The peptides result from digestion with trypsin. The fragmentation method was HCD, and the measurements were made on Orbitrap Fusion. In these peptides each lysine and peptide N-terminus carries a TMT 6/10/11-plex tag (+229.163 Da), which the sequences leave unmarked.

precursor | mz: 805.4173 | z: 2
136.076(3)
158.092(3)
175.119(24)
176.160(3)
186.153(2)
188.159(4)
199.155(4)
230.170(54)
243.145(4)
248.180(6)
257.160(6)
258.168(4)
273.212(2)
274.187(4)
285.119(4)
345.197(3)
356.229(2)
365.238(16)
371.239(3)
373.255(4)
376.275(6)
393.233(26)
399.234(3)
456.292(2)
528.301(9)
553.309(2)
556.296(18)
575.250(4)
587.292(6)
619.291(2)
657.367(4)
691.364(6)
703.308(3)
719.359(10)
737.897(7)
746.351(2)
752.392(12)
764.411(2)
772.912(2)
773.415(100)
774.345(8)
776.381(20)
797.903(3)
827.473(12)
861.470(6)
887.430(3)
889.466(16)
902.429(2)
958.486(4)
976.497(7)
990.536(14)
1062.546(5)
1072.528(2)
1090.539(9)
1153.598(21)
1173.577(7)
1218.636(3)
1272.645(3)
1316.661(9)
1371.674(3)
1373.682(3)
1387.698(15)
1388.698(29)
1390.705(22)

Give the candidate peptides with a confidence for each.
YYYGISNM[Oxidation]VVR, 99%

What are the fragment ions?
{"175.12": "y1", "274.19": "y2", "373.26": "y3", "393.23": "b1", "556.30": "b2", "719.36": "b3", "776.38": "b4", "889.47": "b5", "976.50": "b6", "1090.54": "b7", "158.09": "y1-NH3", "257.16": "y2-NH3", "356.23": "y3-NH3", "456.29": "y4-CH4SO", "657.37": "y6-CH4SO", "827.47": "y8-CH4SO", "990.54": "y9-CH4SO", "1153.60": "y10-CH4SO", "958.49": "b6-H2O", "1072.53": "b7-H2O", "1173.58": "b8-CH4SO", "1272.65": "b9-CH4SO", "365.24": "a1", "528.30": "a2", "691.36": "a3", "861.47": "a5", "1062.55": "a7", "773.42": "parent-CH4SO 2+", "136.08": "immonium Y", "230.17": "intact tag"}

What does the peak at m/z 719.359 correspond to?
The signal at m/z 719.359 corresponds to b3, namely the first 3 residues (YYY), charge 1+.

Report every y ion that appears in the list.
y1, y2 and y3.

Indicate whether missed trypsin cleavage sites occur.
Zero.